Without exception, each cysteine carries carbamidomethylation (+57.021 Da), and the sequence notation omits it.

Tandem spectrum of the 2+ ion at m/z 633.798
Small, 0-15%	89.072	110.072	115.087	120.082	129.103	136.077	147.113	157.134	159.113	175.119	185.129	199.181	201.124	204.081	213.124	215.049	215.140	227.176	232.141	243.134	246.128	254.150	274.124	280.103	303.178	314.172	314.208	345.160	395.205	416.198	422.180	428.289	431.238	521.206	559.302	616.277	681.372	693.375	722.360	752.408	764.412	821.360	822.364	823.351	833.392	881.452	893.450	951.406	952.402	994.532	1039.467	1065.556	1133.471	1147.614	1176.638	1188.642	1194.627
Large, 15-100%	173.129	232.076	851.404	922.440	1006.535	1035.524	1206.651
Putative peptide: ACIAEYQQAGR [0.99]
Mods: only the fixed ones
Calculated mass: 1265.5823 Da
Intensity explained: 35%
Observed mass: 1265.581 Da
Stretches of unproven order: A1-C2
Labelled peaks: 175.119 -> y1; 232.141 -> y2; 303.178 -> y3; 431.238 -> y4; 559.302 -> y5; 722.360 -> y6; 851.404 -> y7; 922.440 -> y8; 1035.524 -> y9; 232.076 -> b2; 345.160 -> b3; 416.198 -> b4; 833.392 -> y7-18; 204.081 -> a2; 314.172 -> IAE internal; 136.077 -> Y immonium

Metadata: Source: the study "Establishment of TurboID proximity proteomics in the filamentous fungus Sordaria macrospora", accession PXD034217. Taxon: Sordaria macrospora. Experimental condition: material: mycelium; medium: Sordaria Westergaard's medium with 50 nM biotin and 40 mg/L arginine; time: 4 days growth; treatment: biotin boost 10 µM, 30 min; extract: biotin affinity purification (Strep-Tactin). The protease here was trypsin. Spectra from Q Exactive HF. The peak lists were processed by MaxQuant, which moves fragments of known charge to their 1+ m/z.